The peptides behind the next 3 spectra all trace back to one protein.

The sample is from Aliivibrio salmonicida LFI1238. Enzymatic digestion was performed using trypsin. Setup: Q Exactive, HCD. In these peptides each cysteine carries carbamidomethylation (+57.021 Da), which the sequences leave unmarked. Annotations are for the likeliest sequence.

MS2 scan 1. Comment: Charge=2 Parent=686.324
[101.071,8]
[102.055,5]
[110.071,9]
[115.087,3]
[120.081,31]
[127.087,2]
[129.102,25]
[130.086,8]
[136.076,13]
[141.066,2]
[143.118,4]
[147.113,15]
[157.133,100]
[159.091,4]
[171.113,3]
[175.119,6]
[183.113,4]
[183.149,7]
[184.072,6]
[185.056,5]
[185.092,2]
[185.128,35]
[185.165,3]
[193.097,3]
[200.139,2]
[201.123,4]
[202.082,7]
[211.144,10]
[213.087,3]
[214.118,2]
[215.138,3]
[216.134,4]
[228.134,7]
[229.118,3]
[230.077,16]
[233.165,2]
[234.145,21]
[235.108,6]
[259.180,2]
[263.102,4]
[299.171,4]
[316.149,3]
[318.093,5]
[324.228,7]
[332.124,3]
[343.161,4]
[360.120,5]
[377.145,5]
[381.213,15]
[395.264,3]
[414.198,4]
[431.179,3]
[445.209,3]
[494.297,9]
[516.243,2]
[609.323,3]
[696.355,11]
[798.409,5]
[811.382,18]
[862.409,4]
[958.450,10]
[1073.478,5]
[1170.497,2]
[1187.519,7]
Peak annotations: y1 at 147.113, y2 at 234.145, y3 at 381.213, y4 at 494.297, y5 at 609.323, y6 at 696.355, y7 at 811.382, y8 at 958.450, y9 at 1073.478, y10 at 1187.519, b2 at 185.128, b3 at 299.171, b4 at 414.198, y1-H2O at 129.102, y1-NH3 at 130.086, y2-H2O at 216.134, y10-NH3 at 1170.497, a2 at 157.133, int. LN-CO at 200.139, int. DL-CO at 201.123, int. ND-CO at 202.082, int. LN at 228.134, int. DL at 229.118, int. ND at 230.077, int. FS at 235.108, int. DF at 263.102, int. SDL at 316.149, int. DSD at 318.093, int. LND at 343.161, int. NDF at 377.145, int. DSDL at 431.179, imm(F) at 120.081
Peptide: ALNDFDSDLFSK
Certainty: 99%

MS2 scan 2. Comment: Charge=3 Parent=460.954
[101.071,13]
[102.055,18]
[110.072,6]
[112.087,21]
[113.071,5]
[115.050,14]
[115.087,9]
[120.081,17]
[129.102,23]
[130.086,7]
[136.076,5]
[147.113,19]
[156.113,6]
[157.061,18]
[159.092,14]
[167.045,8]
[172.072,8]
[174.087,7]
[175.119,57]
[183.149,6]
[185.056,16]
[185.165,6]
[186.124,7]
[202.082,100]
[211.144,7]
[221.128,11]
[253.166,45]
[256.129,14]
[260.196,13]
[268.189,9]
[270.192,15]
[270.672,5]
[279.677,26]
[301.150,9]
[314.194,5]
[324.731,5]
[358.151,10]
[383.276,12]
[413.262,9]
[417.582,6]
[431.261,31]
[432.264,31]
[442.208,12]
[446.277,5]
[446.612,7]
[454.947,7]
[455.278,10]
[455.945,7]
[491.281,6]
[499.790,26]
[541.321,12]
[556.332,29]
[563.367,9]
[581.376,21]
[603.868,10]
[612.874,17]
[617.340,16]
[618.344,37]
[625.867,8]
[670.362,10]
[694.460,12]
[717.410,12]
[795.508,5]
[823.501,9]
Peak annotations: y1 at 175.119, y4++ at 279.677, y8++ at 499.790, y9++ at 556.332, b2 at 270.192, b3 at 383.276, b5 at 581.376, b6 at 694.460, b7 at 823.501, b10++ at 603.868, y2-NH3 at 314.194, y3-NH3 at 413.262, y4-NH3 at 541.321, y5-NH3 at 670.362, y8-NH3++ at 491.281, y10-NH3++ at 625.867, b2-NH3 at 253.166, b5-H2O at 563.367, a7 at 795.508, prec-H2O+++ at 454.947, prec-NH3+++ at 455.278, imm(Q) at 101.071, imm(E) at 102.055, imm(R-NH3) at 112.087
Peptide: LRLPTLEQVRR
Certainty: 99%

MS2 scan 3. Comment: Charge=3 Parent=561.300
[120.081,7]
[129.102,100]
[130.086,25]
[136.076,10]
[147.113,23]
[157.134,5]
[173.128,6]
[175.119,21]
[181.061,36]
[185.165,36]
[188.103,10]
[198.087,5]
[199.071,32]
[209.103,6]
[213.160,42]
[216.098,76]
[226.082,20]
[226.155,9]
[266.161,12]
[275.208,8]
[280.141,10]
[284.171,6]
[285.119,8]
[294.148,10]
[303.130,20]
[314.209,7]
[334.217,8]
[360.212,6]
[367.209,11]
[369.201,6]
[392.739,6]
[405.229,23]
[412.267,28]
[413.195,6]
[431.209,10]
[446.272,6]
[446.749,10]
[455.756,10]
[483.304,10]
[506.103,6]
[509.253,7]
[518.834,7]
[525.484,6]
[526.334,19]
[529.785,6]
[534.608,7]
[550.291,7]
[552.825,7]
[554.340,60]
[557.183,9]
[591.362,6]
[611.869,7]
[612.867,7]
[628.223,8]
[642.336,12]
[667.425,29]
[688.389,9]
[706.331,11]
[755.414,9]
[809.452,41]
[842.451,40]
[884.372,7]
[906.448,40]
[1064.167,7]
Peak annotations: y1 at 147.113, y2 at 275.208, y3 at 412.267, y4 at 483.304, y5 at 554.340, y6 at 667.425, y6++ at 334.217, y9++ at 518.834, y11++ at 611.869, y1-H2O at 129.102, y1-NH3 at 130.086, y8-NH3++ at 446.272, b2-H2O at 226.082, b5-H2O at 557.183, b6-H2O at 628.223, b8-H2O at 884.372, a2 at 216.098, int. AAH at 280.141
Peptide: ENTDDAKQLLAAHKK
Certainty: 99%

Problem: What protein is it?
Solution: Membrane protein (VSAL_I1074, B6EIW5).

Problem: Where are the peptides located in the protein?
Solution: LRLPTLEQVRR (129-139), ENTDDAKQLLAAHKK (140-154), ALNDFDSDLFSK (464-475).

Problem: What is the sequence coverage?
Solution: Residues covered: 38; residues in the protein: 1273; coverage: 3%.